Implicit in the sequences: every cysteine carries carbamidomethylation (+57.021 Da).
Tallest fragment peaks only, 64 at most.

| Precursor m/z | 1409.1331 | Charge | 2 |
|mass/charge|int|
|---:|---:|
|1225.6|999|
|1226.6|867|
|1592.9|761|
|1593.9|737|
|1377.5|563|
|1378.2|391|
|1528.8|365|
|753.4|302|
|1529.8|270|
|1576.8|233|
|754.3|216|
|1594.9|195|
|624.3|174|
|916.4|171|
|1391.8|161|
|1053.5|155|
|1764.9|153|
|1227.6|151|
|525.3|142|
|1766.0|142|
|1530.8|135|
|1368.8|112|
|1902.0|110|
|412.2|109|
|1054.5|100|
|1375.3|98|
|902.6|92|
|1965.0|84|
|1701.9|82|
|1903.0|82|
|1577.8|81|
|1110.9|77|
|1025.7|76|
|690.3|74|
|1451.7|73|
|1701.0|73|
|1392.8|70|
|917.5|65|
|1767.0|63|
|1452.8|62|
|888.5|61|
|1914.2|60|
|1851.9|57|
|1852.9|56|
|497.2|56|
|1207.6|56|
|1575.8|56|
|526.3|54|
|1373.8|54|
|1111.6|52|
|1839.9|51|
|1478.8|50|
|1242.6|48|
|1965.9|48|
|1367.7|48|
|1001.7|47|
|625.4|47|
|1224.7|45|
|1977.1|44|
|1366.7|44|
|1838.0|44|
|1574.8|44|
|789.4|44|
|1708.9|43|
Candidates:
* (pyro)-QYHLVEYHGDPEATEVLVCM(ox)GSGAR, probability 0.99
Formula: C121H181N33O41S2; Precursor mass error: -0.6 ppm; Matched intensity: 61%; Backbone bonds with an ion: 11 of 24; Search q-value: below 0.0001; Measured neutral mass: 2816.252 Da
Peak identities:
ion	m/z
b3	412.2
a4	497.2
b4	525.3
b4 iso1	526.3
b5	624.3
b5 iso1	625.4
b6	753.4
y7	754.3
a7	888.5
b7	916.4
b7 iso1	917.5
b8	1053.5
b8 iso1	1054.5
b10-H2O	1207.6
b10	1225.6
b10 iso1	1226.6
y13	1366.7
y13 iso1	1367.7
b12	1451.7
b12 iso1	1452.8
y14-NH3	1478.8
y15-H2O	1574.8
y15-NH3	1575.8
y15	1592.9
y15 iso1	1593.9
y17	1764.9
y17 iso1	1766.0
b16	1851.9
b16 iso1	1852.9
y18	1902.0
y18 iso1	1903.0
b17	1965.0
b17 iso1	1965.9

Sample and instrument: Sample source (organism): Cutibacterium granulosum DSM 20700. Digestion of the proteins employed trypsin. The spectra come from Orbitrap Fusion Lumos, and fragmentation was by CID. Fragment masses are of low resolution, good to about 0.5 m/z.